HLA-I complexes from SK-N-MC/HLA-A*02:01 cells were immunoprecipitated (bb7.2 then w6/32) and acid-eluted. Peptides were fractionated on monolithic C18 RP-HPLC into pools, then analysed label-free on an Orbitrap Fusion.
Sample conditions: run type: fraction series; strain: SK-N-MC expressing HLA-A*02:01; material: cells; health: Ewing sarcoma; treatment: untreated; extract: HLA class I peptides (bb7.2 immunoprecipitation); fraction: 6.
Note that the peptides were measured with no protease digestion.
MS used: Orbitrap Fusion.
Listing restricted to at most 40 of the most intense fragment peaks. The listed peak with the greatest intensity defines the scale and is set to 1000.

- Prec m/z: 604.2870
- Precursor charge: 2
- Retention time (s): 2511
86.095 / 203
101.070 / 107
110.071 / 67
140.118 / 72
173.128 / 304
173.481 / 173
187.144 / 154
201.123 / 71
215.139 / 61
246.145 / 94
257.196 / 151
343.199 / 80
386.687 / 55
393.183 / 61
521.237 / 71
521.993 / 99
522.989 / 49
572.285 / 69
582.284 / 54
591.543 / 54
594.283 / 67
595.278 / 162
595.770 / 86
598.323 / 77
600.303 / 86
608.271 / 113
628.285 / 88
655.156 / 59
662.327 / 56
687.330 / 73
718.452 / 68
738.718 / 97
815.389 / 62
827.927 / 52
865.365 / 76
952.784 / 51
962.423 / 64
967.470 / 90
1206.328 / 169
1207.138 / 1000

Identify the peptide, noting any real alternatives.
1. TLQEQSGAM(ox)NI: confident

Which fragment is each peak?
- 86.095: Imm-L/I
- 101.070: Imm-Q
- 187.144: a2
- 215.139: b2
- 246.145: y2
- 343.199: b3
- 393.183: y3
- 521.237: y5
- 572.285: precursor-CH4SO++
- 582.284: b5-H2O
- 595.278: precursor-H2O++
- 595.770: precursor-NH3++
- 600.303: b5
- 608.271: y6
- 687.330: b6
- 815.389: b8
- 865.365: y8
- 962.423: b9

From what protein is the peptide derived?
Vacuolar protein sorting-associated protein 52 homolog (VPS52, Q8N1B4), residues 146 to 156.

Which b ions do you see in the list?
b2, b3, b5, b6, b8 and b9.